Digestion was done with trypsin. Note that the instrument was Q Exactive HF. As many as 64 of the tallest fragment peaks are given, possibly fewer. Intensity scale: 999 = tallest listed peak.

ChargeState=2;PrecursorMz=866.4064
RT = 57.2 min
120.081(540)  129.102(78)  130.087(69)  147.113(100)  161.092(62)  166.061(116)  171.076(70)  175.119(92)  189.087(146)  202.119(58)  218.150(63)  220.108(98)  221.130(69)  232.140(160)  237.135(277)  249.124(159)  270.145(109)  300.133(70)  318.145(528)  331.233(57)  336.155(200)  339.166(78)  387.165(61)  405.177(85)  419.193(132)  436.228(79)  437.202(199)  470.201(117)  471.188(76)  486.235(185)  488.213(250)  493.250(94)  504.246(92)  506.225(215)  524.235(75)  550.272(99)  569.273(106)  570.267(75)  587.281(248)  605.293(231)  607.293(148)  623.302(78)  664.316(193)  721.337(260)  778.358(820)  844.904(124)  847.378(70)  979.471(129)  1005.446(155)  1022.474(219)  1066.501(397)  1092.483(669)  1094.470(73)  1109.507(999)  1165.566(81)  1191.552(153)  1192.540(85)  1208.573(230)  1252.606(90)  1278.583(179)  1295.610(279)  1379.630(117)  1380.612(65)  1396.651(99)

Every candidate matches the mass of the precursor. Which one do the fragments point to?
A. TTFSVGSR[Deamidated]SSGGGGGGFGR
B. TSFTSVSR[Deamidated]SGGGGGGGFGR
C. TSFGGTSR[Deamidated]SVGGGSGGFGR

Answer: B
The number of matched b and y ions is 11 for A, 19 for B and 7 for C.

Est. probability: 0.90
Annotation: 120.08: immonium F, 161.09: a(2), 171.08: b(2)-18, 175.12: y(1), 189.09: b(2), 221.13: int(FT-28), 232.14: y(2), 249.12: int(FT), 318.15: b(3)-18, 336.16: b(3), 419.19: b(4)-18, 436.23: y(4), 437.20: b(4), 493.25: y(5), 506.23: b(5)-18, 524.24: b(5), 550.27: y(6), 605.29: b(6)-18, 607.29: y(7), 623.30: b(6), 664.32: y(8), 721.34: y(9), 778.36: y(10), 847.38: y(11)-18, 1005.45: y(12)-17, 1022.47: y(12), 1092.48: y(13)-17, 1109.51: y(13), 1191.55: y(14)-17, 1208.57: y(14), 1295.61: y(15), 1379.63: y(16)-17, 1396.65: y(16)